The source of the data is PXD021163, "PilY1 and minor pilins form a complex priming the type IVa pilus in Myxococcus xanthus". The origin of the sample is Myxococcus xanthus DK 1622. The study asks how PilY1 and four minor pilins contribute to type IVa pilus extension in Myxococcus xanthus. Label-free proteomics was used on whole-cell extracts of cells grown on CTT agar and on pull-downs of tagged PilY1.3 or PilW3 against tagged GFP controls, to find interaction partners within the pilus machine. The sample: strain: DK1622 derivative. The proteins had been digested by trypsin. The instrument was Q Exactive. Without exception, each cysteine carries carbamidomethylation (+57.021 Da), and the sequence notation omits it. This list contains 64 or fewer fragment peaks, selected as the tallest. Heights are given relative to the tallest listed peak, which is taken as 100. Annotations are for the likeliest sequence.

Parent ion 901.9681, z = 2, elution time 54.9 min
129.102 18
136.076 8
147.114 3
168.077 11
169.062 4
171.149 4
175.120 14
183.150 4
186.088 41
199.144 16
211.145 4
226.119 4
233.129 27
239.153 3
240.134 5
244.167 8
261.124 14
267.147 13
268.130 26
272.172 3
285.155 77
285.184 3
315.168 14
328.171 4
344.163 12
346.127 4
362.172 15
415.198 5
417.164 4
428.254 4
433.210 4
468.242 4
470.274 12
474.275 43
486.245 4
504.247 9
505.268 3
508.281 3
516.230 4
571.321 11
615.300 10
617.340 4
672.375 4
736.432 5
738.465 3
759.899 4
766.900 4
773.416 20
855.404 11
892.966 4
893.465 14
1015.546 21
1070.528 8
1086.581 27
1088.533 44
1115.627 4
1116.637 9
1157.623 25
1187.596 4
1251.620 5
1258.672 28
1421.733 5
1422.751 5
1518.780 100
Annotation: 175.120 = y1 +R | 272.172 = y2 +P | 470.274 = y4 +PT | 571.321 = y5 +T | 672.375 = y6 +T | 773.416 = y7 +T | 1015.546 = y9 +LE | 508.281 = y9(2+) | 1086.581 = y10 +A | 1157.623 = y11 +A | 1258.672 = y12 +T | 1421.733 = y13 +Y | 1518.780 = y14 +P | 759.899 = y14(2+) | 186.088 = b2 +QG | 285.155 = b3 +V | 168.077 = b2-H2O | 169.062 = b2-NH3 | 267.147 = b3-H2O | 268.130 = b3-NH3 | 892.966 = precursor-H2O(2+) | 893.465 = precursor-NH3(2+) | 233.129 = int PY-CO | 261.124 = int PY | 344.163 = int PYT-H2O | 362.172 = int PYT | 433.210 = int PYTA | 504.247 = int PYTAA | 136.076 = immonium Y
Likeliest peptide: QGVPYTAALETTTPTPR (0.99)
Molecular formula: C79H127N21O27 | Calculated monoisotopic mass: 1801.9210 Da | Precursor mass error: +0.3 ppm | Intensity explained: 67% | From protein: Peptidase M14 carboxypeptidase A domain-containing protein (MXAN_5846, Q1D040) | Protein positions: 227-243 | Taxon: Myxococcus xanthus | Neutral mass: 1801.922 Da